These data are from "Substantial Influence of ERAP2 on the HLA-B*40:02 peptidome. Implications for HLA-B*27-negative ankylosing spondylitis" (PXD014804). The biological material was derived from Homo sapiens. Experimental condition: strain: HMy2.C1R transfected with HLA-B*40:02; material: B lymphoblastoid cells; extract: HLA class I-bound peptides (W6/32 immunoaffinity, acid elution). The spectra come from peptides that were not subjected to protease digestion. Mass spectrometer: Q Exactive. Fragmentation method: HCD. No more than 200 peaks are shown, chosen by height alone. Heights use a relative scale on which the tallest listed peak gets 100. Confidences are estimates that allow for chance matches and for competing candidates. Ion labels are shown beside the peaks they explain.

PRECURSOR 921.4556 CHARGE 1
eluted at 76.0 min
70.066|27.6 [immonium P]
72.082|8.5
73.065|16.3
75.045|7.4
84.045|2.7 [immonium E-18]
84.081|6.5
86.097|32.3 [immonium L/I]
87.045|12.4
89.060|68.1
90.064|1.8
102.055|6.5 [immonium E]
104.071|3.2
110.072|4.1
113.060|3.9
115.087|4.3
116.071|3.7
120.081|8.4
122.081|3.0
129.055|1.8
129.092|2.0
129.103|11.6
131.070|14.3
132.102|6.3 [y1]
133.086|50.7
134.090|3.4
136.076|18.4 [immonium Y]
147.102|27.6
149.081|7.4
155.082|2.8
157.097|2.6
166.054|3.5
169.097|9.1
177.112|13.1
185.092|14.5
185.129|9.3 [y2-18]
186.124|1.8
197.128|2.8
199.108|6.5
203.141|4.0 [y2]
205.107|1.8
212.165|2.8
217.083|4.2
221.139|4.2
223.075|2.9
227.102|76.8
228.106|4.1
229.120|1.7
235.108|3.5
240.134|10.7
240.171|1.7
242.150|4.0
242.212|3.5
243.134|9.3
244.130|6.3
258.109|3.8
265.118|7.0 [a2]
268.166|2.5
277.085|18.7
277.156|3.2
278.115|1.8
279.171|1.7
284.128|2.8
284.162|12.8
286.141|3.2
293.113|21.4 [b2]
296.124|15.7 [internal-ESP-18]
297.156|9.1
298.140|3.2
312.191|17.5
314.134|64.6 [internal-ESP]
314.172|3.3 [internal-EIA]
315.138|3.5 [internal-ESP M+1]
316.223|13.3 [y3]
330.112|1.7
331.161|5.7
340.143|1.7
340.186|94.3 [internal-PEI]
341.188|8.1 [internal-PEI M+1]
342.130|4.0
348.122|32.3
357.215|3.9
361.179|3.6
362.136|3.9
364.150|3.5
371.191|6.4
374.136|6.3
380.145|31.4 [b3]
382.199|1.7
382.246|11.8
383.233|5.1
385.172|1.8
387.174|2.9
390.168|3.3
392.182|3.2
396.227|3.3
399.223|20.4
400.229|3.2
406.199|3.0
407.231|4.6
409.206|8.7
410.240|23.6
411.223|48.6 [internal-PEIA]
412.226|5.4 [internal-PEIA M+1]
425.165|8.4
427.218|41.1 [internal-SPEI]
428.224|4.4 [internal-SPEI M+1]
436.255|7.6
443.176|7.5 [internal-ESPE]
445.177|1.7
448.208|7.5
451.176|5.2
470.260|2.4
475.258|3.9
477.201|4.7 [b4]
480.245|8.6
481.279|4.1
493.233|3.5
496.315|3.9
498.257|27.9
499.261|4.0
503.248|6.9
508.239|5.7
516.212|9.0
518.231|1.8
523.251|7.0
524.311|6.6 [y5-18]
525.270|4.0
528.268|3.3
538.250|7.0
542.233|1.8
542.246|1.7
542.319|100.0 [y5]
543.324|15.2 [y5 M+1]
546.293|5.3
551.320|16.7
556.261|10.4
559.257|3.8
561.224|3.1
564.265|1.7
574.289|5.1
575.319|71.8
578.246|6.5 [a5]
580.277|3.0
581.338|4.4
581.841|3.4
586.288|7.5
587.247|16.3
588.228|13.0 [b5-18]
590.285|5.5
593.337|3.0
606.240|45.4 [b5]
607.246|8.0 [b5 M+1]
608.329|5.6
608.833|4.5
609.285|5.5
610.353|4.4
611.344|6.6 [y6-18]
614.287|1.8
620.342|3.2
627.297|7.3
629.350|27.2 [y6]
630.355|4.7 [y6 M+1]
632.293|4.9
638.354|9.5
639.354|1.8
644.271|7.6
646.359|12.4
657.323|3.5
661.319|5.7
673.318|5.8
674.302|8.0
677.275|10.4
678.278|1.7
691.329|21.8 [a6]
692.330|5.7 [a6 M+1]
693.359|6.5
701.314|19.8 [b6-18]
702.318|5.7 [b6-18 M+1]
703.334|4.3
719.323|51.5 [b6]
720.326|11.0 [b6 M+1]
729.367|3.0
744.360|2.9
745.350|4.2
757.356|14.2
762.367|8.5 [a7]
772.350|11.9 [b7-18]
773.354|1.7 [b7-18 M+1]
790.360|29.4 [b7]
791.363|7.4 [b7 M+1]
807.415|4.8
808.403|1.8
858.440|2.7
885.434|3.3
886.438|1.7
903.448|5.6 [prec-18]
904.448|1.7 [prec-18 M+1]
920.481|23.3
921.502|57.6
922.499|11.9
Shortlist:
* YESPEIAL [confident]
Formula: C42H64N8O15
Intensity explained: 42%
Backbone bonds with an ion: 6 of 7
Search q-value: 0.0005
Protein match: Calcium-binding protein 39 (CAB39, Q9Y376)
Observed mass: 920.448 Da
Stretches of unproven order: Y1-E2
Probably mixed in: M[Oxidation]EAPAAGLF, 1+, precursor 922.43. Ions: 277.085 (b2), 279.171 (y2), 348.122 (b3), 407.231 (y4), 445.177 (b4), 516.212 (b5), 575.319 (y6), 587.247 (b6), 644.271 (b7), 646.359 (y7), 757.356 (b8)